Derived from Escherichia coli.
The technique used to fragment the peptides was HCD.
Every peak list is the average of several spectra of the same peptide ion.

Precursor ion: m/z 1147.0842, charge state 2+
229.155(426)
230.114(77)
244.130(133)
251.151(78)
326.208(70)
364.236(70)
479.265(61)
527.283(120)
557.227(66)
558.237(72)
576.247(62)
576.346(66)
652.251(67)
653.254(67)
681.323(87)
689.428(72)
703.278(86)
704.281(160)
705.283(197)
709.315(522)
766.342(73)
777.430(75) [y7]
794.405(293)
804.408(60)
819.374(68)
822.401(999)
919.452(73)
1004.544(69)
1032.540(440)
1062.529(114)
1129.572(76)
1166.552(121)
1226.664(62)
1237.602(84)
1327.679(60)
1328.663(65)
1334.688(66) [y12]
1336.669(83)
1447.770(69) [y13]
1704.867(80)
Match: NQFEVEVLSYGHLPLAYSAR, tentative